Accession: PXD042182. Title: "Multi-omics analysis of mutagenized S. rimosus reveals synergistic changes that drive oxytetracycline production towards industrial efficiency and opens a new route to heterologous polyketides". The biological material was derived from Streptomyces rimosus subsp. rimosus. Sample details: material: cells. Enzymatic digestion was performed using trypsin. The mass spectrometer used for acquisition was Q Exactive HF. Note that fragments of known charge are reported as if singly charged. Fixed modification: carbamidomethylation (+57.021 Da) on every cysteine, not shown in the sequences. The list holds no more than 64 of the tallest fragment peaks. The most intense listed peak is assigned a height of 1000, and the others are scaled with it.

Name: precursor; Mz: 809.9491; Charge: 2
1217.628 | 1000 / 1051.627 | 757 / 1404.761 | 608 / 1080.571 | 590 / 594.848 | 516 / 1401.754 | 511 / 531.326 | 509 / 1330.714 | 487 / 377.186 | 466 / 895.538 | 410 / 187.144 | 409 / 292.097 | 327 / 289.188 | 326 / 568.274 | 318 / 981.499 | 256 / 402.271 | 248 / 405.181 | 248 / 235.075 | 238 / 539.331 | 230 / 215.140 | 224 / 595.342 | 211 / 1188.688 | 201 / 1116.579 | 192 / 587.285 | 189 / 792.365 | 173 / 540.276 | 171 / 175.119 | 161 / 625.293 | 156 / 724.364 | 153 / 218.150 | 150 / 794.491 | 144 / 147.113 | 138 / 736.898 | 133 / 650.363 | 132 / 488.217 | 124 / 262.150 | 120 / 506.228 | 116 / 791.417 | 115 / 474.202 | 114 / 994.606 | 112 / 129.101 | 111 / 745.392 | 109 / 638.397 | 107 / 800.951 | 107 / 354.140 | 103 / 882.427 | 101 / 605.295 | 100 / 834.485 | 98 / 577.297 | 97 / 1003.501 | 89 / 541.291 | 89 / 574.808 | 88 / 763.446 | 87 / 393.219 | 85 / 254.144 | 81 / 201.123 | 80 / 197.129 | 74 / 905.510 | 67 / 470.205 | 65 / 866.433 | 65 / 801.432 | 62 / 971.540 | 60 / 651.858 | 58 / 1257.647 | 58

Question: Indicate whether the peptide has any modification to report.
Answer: None.

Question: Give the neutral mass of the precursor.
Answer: 1617.884 Da, from (m/z − 1.00728) × 2.

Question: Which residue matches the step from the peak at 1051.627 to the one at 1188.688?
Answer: The difference is 137.061, which corresponds to histidine (H), residue mass 137.059.

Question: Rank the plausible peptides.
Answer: TISEHGVTGVVHLAAK
Chance of being right: 99%
Close rivals: n/a

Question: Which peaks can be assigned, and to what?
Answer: y1-H2O (129.101) | y1 (147.113) | a2 (187.144) | b2-H2O (197.129) | y2-NH3 (201.123) | b2 (215.140) | y2 (218.150) | y3 (289.188) | int(SEH) (354.140) | y4 (402.271) | y5 (539.331) | a5 (540.276) | b5 (568.274) | y12 2+ (594.848) | b6 (625.293) | y6 (638.397) | y13-H2O 2+ (650.363) | b7 (724.364) | b15 2+ (736.898) | y8 (794.491) | precursor-H2O 2+ (800.951) | precursor-NH3 2+ (801.432) | b9 (882.427) | y9 (895.538) | b10 (981.499) | y10 (994.606) | y11 (1051.627) | b11 (1080.571) | y12 (1188.688) | b12 (1217.628) | b13 (1330.714) | b14 (1401.754) | y14 (1404.761)

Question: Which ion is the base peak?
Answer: For m/z 1217.628, the assignment is b12: the first 12 residues (TISEHGVTGVVH), charge 1+.

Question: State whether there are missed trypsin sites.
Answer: It has none.

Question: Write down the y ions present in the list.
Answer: y1, y2, y3, y4, y5, y6, y8, y9, y10, y11, y12 and y14.

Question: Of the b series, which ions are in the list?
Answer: b2, b5, b6, b7, b9, b10, b11, b12, b13, b14 and b15.